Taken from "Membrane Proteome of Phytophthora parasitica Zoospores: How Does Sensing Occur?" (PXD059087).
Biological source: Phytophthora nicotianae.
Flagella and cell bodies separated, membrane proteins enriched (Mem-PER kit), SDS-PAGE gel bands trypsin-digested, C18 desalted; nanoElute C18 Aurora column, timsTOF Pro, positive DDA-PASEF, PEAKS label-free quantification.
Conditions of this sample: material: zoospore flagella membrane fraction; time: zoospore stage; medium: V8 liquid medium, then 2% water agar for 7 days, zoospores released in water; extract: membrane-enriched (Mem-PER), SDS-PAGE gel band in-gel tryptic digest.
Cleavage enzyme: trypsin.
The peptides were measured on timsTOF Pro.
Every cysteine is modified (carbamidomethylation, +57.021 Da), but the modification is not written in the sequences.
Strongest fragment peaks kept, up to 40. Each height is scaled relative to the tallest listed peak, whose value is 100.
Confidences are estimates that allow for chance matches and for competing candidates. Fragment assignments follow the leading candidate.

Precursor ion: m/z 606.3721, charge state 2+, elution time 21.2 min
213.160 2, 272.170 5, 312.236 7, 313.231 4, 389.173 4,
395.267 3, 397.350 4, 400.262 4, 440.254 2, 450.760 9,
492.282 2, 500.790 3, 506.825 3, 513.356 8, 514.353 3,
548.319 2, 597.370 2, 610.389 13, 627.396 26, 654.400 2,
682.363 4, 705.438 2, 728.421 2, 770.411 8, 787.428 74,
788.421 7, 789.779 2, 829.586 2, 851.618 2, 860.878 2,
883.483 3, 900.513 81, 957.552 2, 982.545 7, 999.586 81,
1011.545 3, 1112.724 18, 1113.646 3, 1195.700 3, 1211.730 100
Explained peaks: {"272.170": "y2", "400.262": "y3", "513.356": "y4", "627.396": "y5", "787.428": "y6", "900.513": "y7", "450.760": "y7²⁺", "999.586": "y8", "213.160": "b2", "770.411": "y6-NH3", "883.483": "y7-NH3", "982.545": "y8-NH3", "548.319": "y9-NH3²⁺", "682.363": "b6-NH3", "597.370": "prec-H2O²⁺", "1211.730": "prec"}
Match: VLVLCNLKPR
Confidence in the match: 99%
Also possible: none found
Calculated monoisotopic mass: 1210.7220 Da
Mass error: +6.3 ppm
Matched intensity: 81%
Bond coverage: 7 of 9
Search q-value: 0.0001
Taxon: Phytophthora nicotianae
Neutral mass: 1210.730 Da
Order not fixed by the main ion series: V1-L2, P9-R10